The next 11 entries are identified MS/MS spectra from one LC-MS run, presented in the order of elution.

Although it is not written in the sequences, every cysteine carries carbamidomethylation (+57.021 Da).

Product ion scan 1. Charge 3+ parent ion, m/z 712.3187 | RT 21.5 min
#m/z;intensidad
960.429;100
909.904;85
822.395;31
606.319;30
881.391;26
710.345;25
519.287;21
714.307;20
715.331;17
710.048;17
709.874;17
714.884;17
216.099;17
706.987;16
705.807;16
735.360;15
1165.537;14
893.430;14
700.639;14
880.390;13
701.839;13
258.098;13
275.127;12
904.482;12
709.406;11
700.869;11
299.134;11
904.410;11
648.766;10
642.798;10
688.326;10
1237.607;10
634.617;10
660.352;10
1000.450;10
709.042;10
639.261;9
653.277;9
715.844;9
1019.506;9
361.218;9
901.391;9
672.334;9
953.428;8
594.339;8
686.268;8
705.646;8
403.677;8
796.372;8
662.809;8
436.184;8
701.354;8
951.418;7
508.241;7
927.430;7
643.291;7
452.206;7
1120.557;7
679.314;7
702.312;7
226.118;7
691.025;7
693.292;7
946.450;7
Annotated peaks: y3 +SVR (361.22) | y5 +SA (519.29) | y6 +S (606.32) | y7 +E (735.36) | y8 +S (822.40) | y9 +A (893.43) | y18++ (881.39) | y19++ +G (909.90) | y20++ +T (960.43) | b2 +NT (216.10) | y19-NH3++ (901.39) | b3-H2O (299.13) | b14-NH3++ (648.77) | internal WGHA (452.21)
Best match: NTTGGSWGHASGEASESSASVR
Match probability: 0.90
Alternatives: nothing close
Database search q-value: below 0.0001; Stretches of unproven order: N1-T2, G5-E13, S18-A19, S20-R22

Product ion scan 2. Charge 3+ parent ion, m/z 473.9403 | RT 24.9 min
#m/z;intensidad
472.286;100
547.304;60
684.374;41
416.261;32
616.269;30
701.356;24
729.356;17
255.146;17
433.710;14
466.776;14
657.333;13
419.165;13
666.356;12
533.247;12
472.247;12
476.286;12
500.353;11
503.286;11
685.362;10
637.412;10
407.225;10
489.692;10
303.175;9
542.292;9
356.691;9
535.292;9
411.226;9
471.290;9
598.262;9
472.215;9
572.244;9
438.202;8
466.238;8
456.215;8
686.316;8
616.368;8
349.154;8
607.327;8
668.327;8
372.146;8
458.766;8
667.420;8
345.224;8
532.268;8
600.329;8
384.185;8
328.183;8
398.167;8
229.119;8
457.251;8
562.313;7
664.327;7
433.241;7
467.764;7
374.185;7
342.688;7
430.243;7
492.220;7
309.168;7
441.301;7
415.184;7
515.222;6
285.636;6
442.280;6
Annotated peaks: y6 (684.37) | y6++ (342.69) | y7++ +H (411.23) | y8++ +L (467.76) | y9++ +A (503.29) | y11++ +LL (616.37) | y4-H2O (442.28) | y6-H2O (666.36) | y8-H2O++ (458.77)
Best match: STLLALHHSATLR
Match probability: 0.90
Alternatives: nothing close
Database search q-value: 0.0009; Stretches of unproven order: S1-T2, H8-R13

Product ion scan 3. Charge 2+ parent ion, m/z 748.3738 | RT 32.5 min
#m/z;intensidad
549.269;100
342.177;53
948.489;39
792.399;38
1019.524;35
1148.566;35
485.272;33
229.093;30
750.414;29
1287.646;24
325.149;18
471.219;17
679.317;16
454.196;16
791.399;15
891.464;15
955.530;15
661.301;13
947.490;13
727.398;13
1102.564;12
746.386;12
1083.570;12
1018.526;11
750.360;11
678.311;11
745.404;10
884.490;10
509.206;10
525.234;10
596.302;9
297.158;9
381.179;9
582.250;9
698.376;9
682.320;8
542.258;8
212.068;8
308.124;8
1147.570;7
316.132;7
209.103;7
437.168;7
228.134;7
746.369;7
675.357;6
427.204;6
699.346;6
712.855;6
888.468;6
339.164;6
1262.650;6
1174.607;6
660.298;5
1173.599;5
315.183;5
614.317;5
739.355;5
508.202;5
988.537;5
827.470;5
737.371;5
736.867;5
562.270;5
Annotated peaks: y4 (562.27) | y5 +I (675.36) | y7 +NV (888.47) | y9 +DV (1102.56) | y10 +A (1173.60) | y11 +N (1287.65) | y12++ +H (712.86) | b2 +AH (209.10) | b5 +NAD (509.21) | y10 isotope (1174.61)
Best match: AHNADVNVISWNR
Match probability: 0.90
Alternatives: nothing close
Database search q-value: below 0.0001; Stretches of unproven order: N7-V8, S10-R13

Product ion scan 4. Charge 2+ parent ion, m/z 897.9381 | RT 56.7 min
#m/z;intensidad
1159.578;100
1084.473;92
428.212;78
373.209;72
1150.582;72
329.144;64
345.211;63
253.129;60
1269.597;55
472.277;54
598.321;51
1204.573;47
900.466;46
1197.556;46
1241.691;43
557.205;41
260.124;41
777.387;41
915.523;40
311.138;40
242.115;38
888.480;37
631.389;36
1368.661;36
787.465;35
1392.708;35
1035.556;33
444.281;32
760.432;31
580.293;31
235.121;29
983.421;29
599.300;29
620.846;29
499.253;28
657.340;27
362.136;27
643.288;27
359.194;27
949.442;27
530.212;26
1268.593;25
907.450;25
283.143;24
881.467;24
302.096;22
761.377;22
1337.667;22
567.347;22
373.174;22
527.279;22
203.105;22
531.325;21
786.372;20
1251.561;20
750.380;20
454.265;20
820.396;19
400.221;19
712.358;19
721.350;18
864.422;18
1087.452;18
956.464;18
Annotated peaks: y9 (983.42) | y10 +T (1084.47) | y11 +I (1197.56) | y12 +A (1268.59) | b3 +DVN (329.14) | b4 +V (428.21) | b5 +V (527.28) | b6 +A (598.32) | y12-NH3 (1251.56) | b3-H2O (311.14) | b9-H2O (881.47) | b14-H2O (1368.66) | a4 (400.22) | internal ITSG (359.19) | internal AITS (373.21)
Best match: DVNVVAITSGANMNFDK
Match probability: 0.90
Alternatives: nothing close
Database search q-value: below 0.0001; Stretches of unproven order: D1-N3, S9-K17

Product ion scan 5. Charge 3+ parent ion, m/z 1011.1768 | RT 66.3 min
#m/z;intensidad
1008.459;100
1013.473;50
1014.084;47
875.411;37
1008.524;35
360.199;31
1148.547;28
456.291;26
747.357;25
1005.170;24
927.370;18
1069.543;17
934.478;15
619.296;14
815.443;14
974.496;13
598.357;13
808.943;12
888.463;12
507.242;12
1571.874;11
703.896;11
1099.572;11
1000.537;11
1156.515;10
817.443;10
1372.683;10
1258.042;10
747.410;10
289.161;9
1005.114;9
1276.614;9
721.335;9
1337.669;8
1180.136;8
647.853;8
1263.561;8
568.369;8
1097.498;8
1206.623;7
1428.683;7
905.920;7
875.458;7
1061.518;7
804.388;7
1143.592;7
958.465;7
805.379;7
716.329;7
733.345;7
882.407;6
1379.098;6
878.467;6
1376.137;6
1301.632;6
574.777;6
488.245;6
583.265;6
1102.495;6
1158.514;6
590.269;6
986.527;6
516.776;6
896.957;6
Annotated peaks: y2 +NR (289.16) | y3 +A (360.20) | y5 +CV (619.30) | y6 +Q (747.36) | y7 +Q (875.41) | y8 +V (974.50) | y9 +S (1061.52) | y10 +S (1148.55) | y10++ (574.78) | y11 +Q (1276.61) | b5 (598.36) | b12++ (703.90) | b13++ +S (747.41) | b15++ +DF (878.47) | precursor-H2O+++ (1005.17)
Best match: KLDLQPEDIQILSDFQSSVQQCVANR
Match probability: 0.90
Alternatives: nothing close
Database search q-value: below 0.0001; Stretches of unproven order: K1-Q5, P6-L12, D14-F15, C22-V23, N25-R26

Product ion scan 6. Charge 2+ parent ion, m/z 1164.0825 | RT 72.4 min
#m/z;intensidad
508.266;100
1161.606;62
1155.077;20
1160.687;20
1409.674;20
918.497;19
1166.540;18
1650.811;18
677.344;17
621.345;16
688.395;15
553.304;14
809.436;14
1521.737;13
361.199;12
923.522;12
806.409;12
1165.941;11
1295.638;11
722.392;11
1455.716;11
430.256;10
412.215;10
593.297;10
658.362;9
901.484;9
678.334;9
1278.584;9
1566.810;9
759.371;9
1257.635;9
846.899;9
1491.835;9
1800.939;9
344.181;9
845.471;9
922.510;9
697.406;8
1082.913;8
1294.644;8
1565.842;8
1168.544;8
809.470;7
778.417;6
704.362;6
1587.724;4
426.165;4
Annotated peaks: y2 +WR (361.20) | y3 +F (508.27) | y4 +I (621.35) | y5 +T (722.39) | y6 +S (809.44) | y7 +L (922.51) | y10 +DEQ (1294.64) | y11 +D (1409.67) | y13 +QL (1650.81) | b3 +LTE (344.18) | b6 +LGY (677.34) | b8 +QL (918.50) | y9-H2O (1161.61) | b8-NH3 (901.48) | b14-H2O (1587.72) | precursor-H2O++ (1155.08) | y10 isotope (1295.64)
Best match: LTELGYQLDDEQLSTIFWR
Match probability: 0.99
Alternatives: nothing close
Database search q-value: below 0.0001; Stretches of unproven order: L1-E3, L4-Y6, Q7-L8, D10-Q12, W18-R19

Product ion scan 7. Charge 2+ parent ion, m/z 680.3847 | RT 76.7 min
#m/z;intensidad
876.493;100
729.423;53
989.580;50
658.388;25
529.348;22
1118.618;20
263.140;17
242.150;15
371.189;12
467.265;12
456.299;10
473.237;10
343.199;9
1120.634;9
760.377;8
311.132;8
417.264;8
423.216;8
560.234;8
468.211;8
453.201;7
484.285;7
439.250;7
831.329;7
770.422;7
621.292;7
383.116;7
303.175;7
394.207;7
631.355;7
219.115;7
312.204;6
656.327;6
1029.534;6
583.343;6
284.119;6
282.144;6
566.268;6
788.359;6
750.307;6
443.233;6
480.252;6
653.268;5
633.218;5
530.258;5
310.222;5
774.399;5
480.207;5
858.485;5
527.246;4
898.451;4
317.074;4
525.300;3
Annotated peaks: y2 +QR (303.18) | y4 +LL (529.35) | y5 +E (658.39) | y6 +A (729.42) | y7 +F (876.49) | y8 +L (989.58) | y9 +E (1118.62) | b3 +GAL (242.15) | b4 +E (371.19) | b5 +L (484.29) | b6 +F (631.36) | y7-H2O (858.49) | a4 (343.20) | internal FA (219.12)
Best match: GALELFAELLQR
Match probability: 0.99
Alternatives: nothing close
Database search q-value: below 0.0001; Stretches of unproven order: G1-L3, Q11-R12

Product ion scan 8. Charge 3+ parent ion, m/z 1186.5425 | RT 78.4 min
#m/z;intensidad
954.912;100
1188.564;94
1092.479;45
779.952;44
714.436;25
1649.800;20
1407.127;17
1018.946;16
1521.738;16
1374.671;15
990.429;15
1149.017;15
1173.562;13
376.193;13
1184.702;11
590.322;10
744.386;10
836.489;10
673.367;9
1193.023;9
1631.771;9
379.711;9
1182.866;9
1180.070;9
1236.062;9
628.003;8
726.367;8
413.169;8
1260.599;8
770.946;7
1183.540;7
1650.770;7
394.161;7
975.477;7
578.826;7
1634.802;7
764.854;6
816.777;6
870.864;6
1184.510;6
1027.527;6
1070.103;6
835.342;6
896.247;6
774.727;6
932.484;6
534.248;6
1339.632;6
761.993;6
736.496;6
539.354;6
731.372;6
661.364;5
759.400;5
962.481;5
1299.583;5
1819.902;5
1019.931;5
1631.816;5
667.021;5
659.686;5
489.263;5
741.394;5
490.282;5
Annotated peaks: y4 (534.25) | y7 +DGE (835.34) | y16++ (870.86) | y18++ +PA (954.91) | y19++ +A (990.43) | y20++ +G (1018.95) | y21++ +F (1092.48) | y22++ +I (1149.02) | y24++ +SS (1236.06) | b8 (744.39) | b14 (1374.67) | b15 +F (1521.74) | b17 +GA (1649.80) | b17-H2O (1631.77)
Best match: ASSATNIVDDLSSIFGAPASQSGGFQDVDGETEER
Match probability: 0.90
Alternatives: nothing close
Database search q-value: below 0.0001; Stretches of unproven order: A1-V8, D9-L11, P18-A19, S20-V28, D29-E31, T32-R35

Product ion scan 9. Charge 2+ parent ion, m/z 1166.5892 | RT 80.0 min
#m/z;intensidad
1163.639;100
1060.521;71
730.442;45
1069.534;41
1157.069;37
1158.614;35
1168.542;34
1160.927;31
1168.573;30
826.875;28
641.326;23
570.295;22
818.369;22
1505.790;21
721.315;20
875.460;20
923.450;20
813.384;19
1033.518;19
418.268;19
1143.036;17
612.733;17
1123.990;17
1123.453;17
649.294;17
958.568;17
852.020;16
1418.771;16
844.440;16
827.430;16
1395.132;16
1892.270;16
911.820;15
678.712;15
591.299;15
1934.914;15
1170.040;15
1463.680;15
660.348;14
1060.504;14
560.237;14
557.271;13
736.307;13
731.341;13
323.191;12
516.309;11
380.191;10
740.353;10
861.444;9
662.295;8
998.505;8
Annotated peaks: y4 (418.27) | y7 +LAQ (730.44) | y9 +DI (958.57) | y13 (1418.77) | y14 +S (1505.79) | y19 (1934.91) | y21++ +GQ (1060.50) | b6 (570.30) | b7 +A (641.33)
Best match: VLGQGDADASDLMTDILAQVATK
Match probability: 0.90
Alternatives: nothing close
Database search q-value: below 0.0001; Stretches of unproven order: V1-L2, G3-Q4, G5-D6, D8-A9, D11-T14, D15-I16, L17-Q19, V20-K23

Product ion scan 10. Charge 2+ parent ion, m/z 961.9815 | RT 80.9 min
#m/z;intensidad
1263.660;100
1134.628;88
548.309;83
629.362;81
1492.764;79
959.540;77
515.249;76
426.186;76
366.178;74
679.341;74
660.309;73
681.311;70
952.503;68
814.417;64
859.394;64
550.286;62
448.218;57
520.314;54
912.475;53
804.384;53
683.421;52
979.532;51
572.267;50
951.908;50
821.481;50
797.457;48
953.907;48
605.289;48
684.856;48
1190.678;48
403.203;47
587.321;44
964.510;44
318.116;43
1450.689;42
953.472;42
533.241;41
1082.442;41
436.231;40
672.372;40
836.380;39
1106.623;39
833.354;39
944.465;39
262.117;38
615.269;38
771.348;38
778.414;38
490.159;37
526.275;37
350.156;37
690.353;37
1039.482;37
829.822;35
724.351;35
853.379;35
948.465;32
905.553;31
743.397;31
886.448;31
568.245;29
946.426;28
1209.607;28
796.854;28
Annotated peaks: y5 (679.34) | y6 +V (778.41) | y10 (1134.63) | y11 +E (1263.66) | y13 +TQ (1492.76) | b3 +MAD (318.12) | b6 +ITQ (660.31) | b7-H2O (771.35) | precursor-NH3++ (953.47)
Best match: MADITQEGVSLVEDIFR
Match probability: 0.90
Alternatives: nothing close
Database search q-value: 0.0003; Stretches of unproven order: M1-D3, T5-Q6, G8-L11, E13-R17

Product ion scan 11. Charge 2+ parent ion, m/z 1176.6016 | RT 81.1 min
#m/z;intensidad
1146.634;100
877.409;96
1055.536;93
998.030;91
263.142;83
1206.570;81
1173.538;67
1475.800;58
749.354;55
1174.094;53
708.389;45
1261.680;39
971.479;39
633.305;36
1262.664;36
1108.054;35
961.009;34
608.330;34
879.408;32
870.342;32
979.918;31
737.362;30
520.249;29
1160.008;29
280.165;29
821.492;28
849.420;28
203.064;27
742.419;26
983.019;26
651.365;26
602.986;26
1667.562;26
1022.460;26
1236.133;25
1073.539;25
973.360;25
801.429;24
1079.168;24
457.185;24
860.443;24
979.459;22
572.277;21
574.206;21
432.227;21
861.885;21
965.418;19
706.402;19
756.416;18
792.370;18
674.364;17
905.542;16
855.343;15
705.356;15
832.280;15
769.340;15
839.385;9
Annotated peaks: y5 (651.37) | y6 +G (708.39) | y7 +I (821.49) | y10 +PEV (1146.63) | y11 +D (1261.68) | y13 +TL (1475.80) | y17++ (998.03) | y18++ +D (1055.54) | b6 (749.35) | b7 +Q (877.41) | b10 +TLD (1206.57) | b9-H2O (1073.54) | a7 (849.42)
Best match: EIDPFFQTLDPEVIGYLEVK
Match probability: 0.90
Alternatives: nothing close
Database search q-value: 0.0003; Stretches of unproven order: E1-I2, P4-F6, T8-L9, P11-V13, Y16-K20

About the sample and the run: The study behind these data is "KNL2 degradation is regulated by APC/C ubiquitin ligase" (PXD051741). Sample: Arabidopsis thaliana. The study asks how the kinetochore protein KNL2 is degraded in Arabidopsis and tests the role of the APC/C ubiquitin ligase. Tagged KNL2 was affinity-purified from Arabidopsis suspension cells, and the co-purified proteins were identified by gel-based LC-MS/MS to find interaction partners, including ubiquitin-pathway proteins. Peptides were produced with trypsin as the protease. The mass spectrometer used for acquisition was maXis.